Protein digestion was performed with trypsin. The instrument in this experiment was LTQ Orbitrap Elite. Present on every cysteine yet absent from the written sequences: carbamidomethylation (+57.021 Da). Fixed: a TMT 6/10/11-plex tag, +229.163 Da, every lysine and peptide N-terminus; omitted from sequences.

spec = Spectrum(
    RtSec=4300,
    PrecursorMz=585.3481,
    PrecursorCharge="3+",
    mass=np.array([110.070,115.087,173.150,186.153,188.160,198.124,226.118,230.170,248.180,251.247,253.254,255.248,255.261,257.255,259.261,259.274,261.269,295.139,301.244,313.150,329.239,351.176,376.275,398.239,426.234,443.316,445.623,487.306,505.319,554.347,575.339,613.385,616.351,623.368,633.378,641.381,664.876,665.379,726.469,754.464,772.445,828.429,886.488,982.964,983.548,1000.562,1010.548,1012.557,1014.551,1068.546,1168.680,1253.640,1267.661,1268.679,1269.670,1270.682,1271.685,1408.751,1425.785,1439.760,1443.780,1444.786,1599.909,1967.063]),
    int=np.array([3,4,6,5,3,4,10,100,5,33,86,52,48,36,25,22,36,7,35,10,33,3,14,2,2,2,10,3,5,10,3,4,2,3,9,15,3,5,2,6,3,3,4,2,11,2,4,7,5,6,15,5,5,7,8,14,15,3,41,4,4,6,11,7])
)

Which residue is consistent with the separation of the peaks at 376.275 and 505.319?
For a gap of 129.044, the match is glutamate (E), with residue mass 129.043.

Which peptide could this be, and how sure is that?
VPQSLPNRQEK
Conf.: 99%

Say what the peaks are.
y1 = 376.275, y2 = 505.319, y3 = 633.378, y6 = 1000.562, y9 2+ = 664.876, y10 = 1425.785, b1 = 329.239, b3 = 554.347, b4 = 641.381, b5 = 754.464, y2-H2O = 487.306, y3-NH3 = 616.351, y4-NH3 = 772.445, y5-NH3 = 886.488, y6-NH3 = 983.548, y10-NH3 = 1408.751, b4-H2O = 623.368, a1 = 301.244, a4 = 613.385, a5 = 726.469, PQS-H2O internal = 295.139, PQS internal = 313.150, PQSL internal = 426.234, cleaved tag = 230.170

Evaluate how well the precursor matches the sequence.
That is an error of -1.6 ppm, since the calculated m/z is 585.3490.

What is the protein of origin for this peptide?
Uncharacterized protein (MGAL_10B020945, A0A8B6FME8), residues 276 to 286.

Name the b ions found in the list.
b1, b3, b4 and b5.

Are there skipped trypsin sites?
1: after R8.